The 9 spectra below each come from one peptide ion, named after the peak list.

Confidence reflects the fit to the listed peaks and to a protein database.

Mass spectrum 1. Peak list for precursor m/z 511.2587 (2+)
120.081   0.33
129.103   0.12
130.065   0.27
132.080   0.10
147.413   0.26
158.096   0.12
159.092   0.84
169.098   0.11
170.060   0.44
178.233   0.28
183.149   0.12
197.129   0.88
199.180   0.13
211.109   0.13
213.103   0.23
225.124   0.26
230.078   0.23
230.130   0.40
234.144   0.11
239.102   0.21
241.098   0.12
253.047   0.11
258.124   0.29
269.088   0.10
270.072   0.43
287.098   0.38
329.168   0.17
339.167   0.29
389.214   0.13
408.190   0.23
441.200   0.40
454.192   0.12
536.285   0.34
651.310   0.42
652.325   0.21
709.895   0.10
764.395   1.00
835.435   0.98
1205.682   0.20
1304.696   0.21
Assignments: y3 +NQK (389.214); y4 +F (536.285); y5 +D (651.310); y6 +L (764.395); y7 +A (835.435); b2 +WA (258.124); y1-H2O (129.103); a2 (230.130); immonium F (120.081); immonium W (159.092)
Peptide call: WALDFNQK 0.99
Monoisotopic mass: 1020.5029 Da; Matched intensity: 41%; Order not shown by the fragments: N6-K8

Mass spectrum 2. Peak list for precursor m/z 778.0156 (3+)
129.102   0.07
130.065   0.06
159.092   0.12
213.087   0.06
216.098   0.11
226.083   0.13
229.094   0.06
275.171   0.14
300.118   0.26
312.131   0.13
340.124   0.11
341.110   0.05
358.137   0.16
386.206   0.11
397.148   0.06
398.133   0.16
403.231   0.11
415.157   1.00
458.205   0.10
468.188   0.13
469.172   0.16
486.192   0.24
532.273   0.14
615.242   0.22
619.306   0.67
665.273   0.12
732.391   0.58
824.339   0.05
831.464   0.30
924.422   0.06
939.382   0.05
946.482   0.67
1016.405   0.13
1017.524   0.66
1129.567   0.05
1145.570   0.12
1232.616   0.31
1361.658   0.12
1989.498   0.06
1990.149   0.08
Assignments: y3 +GAK (275.171); y4 +Q (403.231); y5 +E (532.273); y6 +S (619.306); y7 +I (732.391); y8 +V (831.464); y9 +D (946.482); y10 +A (1017.524); y12 +SQ (1232.616); y13 +E (1361.658); b3 +[+42.0106]-SNN (358.137); b4 +G (415.157); b5 +A (486.192); y1-H2O (129.102); y4-NH3 (386.206); b2-H2O (226.083); b3-H2O (340.124); b3-NH3 (341.110); b4-H2O (397.148); b4-NH3 (398.133); b5-H2O (468.188); b5-NH3 (469.172); a2 (216.098); internal PD (213.087); internal NN (229.094); internal PDS (300.118); internal PDSWE (615.242); immonium W (159.092)
Peptide call: [+42.0106]-SNNGAPDSWESQADVISEQGAK 0.99
Monoisotopic mass: 2331.0251 Da; Matched intensity: 87%; Order not shown by the fragments: S1-N3, P6-W9, S11-Q12, G20-K22

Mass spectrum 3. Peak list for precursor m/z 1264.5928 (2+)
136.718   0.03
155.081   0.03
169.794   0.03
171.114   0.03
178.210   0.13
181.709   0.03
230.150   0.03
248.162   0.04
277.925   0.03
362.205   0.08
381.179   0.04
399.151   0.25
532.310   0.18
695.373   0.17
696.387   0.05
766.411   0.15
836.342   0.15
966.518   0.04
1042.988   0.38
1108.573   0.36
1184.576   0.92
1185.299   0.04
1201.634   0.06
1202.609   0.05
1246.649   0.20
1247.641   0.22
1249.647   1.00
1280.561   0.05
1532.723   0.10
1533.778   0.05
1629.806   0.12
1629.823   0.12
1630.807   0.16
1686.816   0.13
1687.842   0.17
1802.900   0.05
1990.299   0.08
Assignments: y2 +TK (248.162); y3 +N (362.205); y5 +GI (532.310); y6 +Y (695.373); y7 +A (766.411); y9 +SL (966.518); y12 +PGE (1249.647); y16 (1629.806); y17 +G (1686.816); y21++ (1042.988); b2 +GL (171.114); a3 (230.150); internal PG (155.081); internal PPGE (381.179); internal PGED (399.151); y16 isotope (1630.807)
Peptide call: GLSGEPGEDGPPGEPGESLAYGINTK 0.90
Monoisotopic mass: 2527.1714 Da; Matched intensity: 49%; Source protein: Collagen alpha-1(IV) chain (LOC113501211, A0A7E5WD26); Order not shown by the fragments: G1-L2, S3-E5, P6-D9, P11-E14, P15-E17, S18-L19, G22-I23, T25-K26

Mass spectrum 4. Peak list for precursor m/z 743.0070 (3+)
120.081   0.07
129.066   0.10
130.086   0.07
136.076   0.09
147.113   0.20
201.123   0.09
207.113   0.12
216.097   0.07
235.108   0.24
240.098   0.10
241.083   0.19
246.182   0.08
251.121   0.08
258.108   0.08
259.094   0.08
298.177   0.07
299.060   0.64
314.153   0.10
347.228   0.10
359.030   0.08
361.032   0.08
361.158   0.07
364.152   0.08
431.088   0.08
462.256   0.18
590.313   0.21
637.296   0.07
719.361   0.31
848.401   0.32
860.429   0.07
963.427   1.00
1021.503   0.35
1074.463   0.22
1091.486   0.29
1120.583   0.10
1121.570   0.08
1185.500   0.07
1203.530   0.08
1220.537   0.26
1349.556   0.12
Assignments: y1 +K (147.113); y2 +V (246.182); y3 +T (347.228); y4 +D (462.256); y5 +Q (590.313); y6 +E (719.361); y7 +E (848.401); y8 +D (963.427); y9 +Q (1091.486); y10 +E (1220.537); y11 +E (1349.556); b2 +LS (201.123); b6 (637.296); y1-NH3 (130.086); y9-NH3 (1074.463); b3-H2O (314.153); b9-H2O (860.429); internal GA (129.066); internal FS-CO (207.113); internal FS (235.108); internal EQ-H2O (240.098); internal EE-H2O (241.083); internal EQ (258.108); internal EE (259.094); immonium F (120.081)
Peptide call: LSMFSALGAEEQDEEQDTVK 0.99
Monoisotopic mass: 2225.9998 Da; Matched intensity: 70%; Order not shown by the fragments: L1-S2, M3-A6, L7-A9

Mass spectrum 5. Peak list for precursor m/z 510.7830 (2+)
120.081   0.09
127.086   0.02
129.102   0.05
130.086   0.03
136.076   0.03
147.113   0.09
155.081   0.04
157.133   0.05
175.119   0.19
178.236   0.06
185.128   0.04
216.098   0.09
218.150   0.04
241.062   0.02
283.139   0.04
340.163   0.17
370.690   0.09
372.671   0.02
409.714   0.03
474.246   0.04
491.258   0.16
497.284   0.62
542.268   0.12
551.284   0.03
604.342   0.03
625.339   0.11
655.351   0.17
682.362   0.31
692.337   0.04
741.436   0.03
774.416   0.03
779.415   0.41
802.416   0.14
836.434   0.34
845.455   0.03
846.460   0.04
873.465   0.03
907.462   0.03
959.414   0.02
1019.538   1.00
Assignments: y1 +R (175.119); y5 (497.284); y7 +GA (625.339); y8 +G (682.362); y9 +P (779.415); y10 +G (836.434); y11 +A (907.462); b2 +LA (185.128); y6-NH3 (551.284); a2 (157.133); internal GP-CO (127.086); internal GP (155.081); internal AGPG (283.139)
Peptide call: LAGPGGAPGAPR 0.99
Monoisotopic mass: 1019.5512 Da; Matched intensity: 45%; Source protein: Constitutive coactivator of PPAR-gamma-like protein 1 isoform X1 (LOC113502610, A0A7E5WH63); Order not shown by the fragments: G6-A7, P8-P11

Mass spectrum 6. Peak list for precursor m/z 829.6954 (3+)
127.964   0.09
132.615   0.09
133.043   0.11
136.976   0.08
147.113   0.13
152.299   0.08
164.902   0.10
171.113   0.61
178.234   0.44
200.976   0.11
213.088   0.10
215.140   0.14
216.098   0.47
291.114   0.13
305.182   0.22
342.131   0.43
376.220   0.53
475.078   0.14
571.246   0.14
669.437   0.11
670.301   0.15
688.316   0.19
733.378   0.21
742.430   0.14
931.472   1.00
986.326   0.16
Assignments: y1 +K (147.113); y3 +SA (305.182); y4 +A (376.220); y7 +DEI (733.378); y9 +TP (931.472); b2 +VA (171.113); b7 (688.316); b7-H2O (670.301); internal PD (213.088); internal LT (215.140); internal PDE (342.131); immonium C(cam) (133.043)
Peptide call: VAASETEYDDC[+57.0215]SDLTPDEIASAK 0.90
Monoisotopic mass: 2486.0643 Da; Matched intensity: 63%; Source protein: Membrane-associated progesterone receptor component 1 (LOC113507187, A0A7E5WZI4); Order not shown by the fragments: V1-A2, A3-E7, Y8-L14, T15-P16, D17-I19, S21-A22

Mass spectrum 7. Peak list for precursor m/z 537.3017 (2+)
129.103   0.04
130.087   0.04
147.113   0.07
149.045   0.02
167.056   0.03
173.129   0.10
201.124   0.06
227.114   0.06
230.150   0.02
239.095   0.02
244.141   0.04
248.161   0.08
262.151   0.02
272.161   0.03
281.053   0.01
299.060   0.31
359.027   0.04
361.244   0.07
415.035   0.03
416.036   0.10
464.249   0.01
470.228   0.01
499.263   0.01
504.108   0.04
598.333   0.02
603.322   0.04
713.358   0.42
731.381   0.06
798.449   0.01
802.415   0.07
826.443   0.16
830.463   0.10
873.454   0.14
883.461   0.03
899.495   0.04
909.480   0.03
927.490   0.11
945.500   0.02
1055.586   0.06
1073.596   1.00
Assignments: y1 +K (147.113); y2 +T (248.161); y3 +L (361.244); y8 (830.463); b2 +SR (244.141); b5 +PAS (499.263); b6 +V (598.333); b7 +D (713.358); b8 +L (826.443); b9 +T (927.490); b9++ (464.249); y1-H2O (129.103); y1-NH3 (130.087); y2-H2O (230.150); b2-NH3 (227.114); b9-H2O (909.480); a8 (798.449); a9 (899.495); parent (1073.596); internal PASVD (470.228)
Peptide call: SRPASVDLTK 0.99
Monoisotopic mass: 1072.5877 Da; Matched intensity: 66%; Source protein: Uncharacterized protein LOC113493835 (LOC113493835, A0A7E5VHI4); Order not shown by the fragments: S1-R2, P3-S5

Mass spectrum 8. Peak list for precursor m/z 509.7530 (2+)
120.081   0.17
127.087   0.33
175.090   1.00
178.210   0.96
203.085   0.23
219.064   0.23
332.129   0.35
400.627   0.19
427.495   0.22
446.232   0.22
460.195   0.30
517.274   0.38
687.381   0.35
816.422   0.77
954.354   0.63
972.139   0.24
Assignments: y4 (446.232); y5 +A (517.274); y7 +AV (687.381); y8 +E (816.422); b2 +AM (203.085); b3 +E (332.129); a2 (175.090)
Peptide call: AMEAVANQGK 0.90
Monoisotopic mass: 1017.4913 Da; Matched intensity: 50%; Source protein: Phosphoglycerate mutase (LOC113503204, A0A7E5WJC3); Order not shown by the fragments: A1-M2, A4-V5, N7-K10

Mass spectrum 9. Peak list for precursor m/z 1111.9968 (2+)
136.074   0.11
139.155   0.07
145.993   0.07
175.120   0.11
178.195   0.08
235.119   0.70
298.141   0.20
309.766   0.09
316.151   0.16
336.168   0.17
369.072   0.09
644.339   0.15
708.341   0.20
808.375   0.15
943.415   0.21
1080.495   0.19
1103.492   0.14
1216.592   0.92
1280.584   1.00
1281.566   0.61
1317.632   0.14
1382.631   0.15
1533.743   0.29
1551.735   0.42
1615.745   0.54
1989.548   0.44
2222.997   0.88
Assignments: y1 +R (175.120); y6 (708.341); y12 (1280.584); y15 +PHT (1615.745); y15++ (808.375); b3 +DTV (316.151); b8 (943.415); y6-CH4SO (644.339); y12-CH4SO (1216.592); y13-CH4SO (1317.632); b3-H2O (298.141); b13-H2O (1382.631); parent-NH3++ (1103.492); parent (2222.997); internal PHT (336.168); immonium Y (136.074)
Peptide call: DTVYEPHTPSSVSDLSAM[+15.9949]DR 0.90
Monoisotopic mass: 2221.9797 Da; Matched intensity: 63%; Source protein: Valine--tRNA ligase (LOC113491923, A0A7E5V9I1); Order not shown by the fragments: D1-V3, Y4-E5, P6-T8, P9-D14, L15-D19

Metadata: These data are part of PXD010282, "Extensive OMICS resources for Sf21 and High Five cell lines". Species listed for the study: Spodoptera frugiperda and Trichoplusia ni. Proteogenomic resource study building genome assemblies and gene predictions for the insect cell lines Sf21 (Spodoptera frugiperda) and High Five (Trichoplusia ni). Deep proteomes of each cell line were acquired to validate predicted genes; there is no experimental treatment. The protease here was trypsin. Multiply charged fragments may be listed at their singly charged m/z, since the data were charge-deconvoluted.